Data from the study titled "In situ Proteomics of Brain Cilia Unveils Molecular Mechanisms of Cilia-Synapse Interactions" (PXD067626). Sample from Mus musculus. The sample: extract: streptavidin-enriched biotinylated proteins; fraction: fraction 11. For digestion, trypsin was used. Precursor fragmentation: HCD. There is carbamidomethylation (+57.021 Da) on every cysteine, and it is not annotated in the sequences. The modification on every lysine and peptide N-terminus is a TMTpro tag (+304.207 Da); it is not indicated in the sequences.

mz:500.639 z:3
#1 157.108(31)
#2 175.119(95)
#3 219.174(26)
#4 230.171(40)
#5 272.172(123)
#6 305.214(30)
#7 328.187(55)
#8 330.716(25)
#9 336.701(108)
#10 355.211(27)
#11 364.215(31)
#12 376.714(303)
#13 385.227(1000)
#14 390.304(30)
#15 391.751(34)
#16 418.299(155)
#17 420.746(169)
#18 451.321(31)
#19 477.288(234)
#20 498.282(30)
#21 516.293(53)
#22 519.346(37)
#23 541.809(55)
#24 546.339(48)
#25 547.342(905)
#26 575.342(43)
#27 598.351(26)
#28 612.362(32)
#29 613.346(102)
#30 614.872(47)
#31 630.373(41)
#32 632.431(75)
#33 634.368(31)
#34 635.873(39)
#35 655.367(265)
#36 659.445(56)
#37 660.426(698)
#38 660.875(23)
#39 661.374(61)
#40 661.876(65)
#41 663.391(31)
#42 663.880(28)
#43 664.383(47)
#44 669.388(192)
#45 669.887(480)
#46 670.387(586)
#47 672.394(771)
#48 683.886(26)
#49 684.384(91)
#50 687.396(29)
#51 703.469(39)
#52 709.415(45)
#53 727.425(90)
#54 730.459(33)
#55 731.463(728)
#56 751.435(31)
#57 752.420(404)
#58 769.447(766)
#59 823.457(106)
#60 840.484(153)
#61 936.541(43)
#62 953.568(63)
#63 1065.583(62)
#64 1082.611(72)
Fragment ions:
y6++	385.227
b2	547.342
y5	672.394
y6	769.447
b4	731.463
b3	660.426
y6-NH3	752.420
y6-NH3++	376.714
y5-NH3	655.367
y8++	477.288
y7++	420.746
b1	418.299
y7	840.484
y2	272.172
y5++	336.701
y7-NH3	823.457
y1	175.119
a3	632.431
y9	1082.611
y8	953.568
y9-NH3	1065.583
y9++	541.809
y5-NH3++	328.187
b8++	614.872
y8-NH3	936.541
y4	575.342
a4	703.469
a2	519.346
y1-H2O	157.108
PPFR internal	498.282
tag ion	305.214
a1	390.304
Proposed sequence: LEIAPPFRPR
Confidence: firm
Backbone bonds with an ion: 8 of 9
Neutral mass: 1498.895 Da
Order taken from the database: F7-R8